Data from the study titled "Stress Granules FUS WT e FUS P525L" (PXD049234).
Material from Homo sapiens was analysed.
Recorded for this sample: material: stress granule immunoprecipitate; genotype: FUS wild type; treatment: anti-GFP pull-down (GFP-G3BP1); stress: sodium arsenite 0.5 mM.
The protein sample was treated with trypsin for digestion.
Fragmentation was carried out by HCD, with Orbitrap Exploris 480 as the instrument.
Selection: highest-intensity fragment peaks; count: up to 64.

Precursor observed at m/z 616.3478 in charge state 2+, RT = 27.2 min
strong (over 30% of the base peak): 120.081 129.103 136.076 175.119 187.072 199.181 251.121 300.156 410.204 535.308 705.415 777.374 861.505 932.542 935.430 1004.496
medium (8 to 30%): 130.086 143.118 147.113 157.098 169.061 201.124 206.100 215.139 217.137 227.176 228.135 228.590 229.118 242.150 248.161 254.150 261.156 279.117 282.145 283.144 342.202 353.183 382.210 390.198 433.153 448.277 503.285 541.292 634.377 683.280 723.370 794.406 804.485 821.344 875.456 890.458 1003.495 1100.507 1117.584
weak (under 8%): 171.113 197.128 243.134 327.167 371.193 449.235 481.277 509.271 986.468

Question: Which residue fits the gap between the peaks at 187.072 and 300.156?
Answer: Taking the difference yields 113.084, in agreement with leucine or isoleucine (L/I), residue mass 113.084.

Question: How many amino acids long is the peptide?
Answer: 13 residues.

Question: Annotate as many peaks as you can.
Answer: 129.103 y1-H2O, 130.086 y1-NH3, 143.118 int(GI-CO), 147.113 y1, 157.098 int(GV), 169.061 b2-H2O, 171.113 int(GI), 187.072 b2, 197.128 int(IT-H2O), 201.124 int(SI), 215.139 int(IT), 228.135 int(AGV), 242.150 int(GIA), 248.161 y2, 282.145 b3-H2O, 300.156 b3, 353.183 b4-H2O, 371.193 b4, 410.204 b5-H2O, 448.277 y4, 509.271 b6-H2O, 535.308 y5, 634.377 y6, 705.415 y7, 804.485 y8, 861.505 y9, 932.542 y10

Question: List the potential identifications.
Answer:
- EGIAGVAVSSITK: almost certain